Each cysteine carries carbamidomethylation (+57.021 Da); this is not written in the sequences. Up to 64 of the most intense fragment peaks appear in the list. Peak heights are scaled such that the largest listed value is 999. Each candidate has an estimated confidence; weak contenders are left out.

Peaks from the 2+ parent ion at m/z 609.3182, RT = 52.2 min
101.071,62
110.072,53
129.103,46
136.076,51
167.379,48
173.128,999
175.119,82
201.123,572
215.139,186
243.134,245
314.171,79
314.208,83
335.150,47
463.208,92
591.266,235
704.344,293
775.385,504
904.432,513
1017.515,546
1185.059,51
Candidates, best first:
* TVLEALQQCR: 99%
Modifications: only the fixed ones
Precursor mass error: -1.3 ppm
Explained intensity: 95%
Bonds covered: 8 of 9
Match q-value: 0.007
Source protein: Endonuclease 8-like 1 (Neil1, Q8K4Q6)
Taxon: Mus musculus
Observed mass: 1216.622 Da
Order not shown by the fragments: T1-V2
Annotation: 101.07 is immonium Q, 173.13 is a2, 175.12 is y1, 201.12 is b2, 215.14 is int LE-CO, 243.13 is int LE, 314.17 is int LEA, 314.21 is b3, 335.15 is y2, 463.21 is y3, 591.27 is y4, 704.34 is y5, 775.39 is y6, 904.43 is y7, 1017.52 is y8

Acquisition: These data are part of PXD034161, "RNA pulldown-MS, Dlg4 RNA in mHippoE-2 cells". Organism: Mus musculus. Sample details: strain: mHippoE-2; material: hippocampal cell line lysate; extract: RNA pulldown, streptavidin-agarose, biotin elution. Proteolytic enzyme: trypsin. Instrument: Q Exactive HF.